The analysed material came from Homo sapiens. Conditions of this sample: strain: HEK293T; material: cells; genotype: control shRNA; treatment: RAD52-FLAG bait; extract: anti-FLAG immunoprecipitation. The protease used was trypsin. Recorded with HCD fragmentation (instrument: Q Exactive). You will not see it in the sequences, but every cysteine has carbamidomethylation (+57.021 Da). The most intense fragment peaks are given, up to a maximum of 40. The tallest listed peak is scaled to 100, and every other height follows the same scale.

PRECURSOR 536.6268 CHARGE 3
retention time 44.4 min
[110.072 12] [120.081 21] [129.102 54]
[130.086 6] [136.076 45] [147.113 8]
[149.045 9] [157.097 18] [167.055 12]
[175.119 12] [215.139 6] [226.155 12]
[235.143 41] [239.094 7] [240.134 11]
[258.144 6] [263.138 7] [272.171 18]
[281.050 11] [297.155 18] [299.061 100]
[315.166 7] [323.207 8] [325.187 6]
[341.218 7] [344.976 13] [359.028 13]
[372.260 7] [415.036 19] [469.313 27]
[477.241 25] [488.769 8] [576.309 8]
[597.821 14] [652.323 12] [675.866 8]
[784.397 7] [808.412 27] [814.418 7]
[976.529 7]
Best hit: (+43.01)-LTGVFAPRPSTGPHK, speculative, 35%
Annotated peaks:
[110.072 12](immonium H) [120.081 21](immonium F) [129.102 54](a1)
[130.086 6](y1-NH3) [136.076 45](?) [147.113 8](y1)
[149.045 9](?) [157.097 18](b1) [167.055 12](?)
[175.119 12](?) [215.139 6](?) [226.155 12](?)
[235.143 41](?) [239.094 7](?) [240.134 11](b2-H2O)
[258.144 6](b2) [263.138 7](?) [272.171 18](?)
[281.050 11](?) [297.155 18](b3-H2O) [299.061 100](?)
[315.166 7](b3) [323.207 8](?) [325.187 6](?)
[341.218 7](?) [344.976 13](?) [359.028 13](?)
[372.260 7](?) [415.036 19](?) [469.313 27](?)
[477.241 25](?) [488.769 8](y9(2+)) [576.309 8](?)
[597.821 14](y11(2+)) [652.323 12](?) [675.866 8](y13(2+))
[784.397 7](?) [808.412 27](?) [814.418 7](?)
[976.529 7](y9)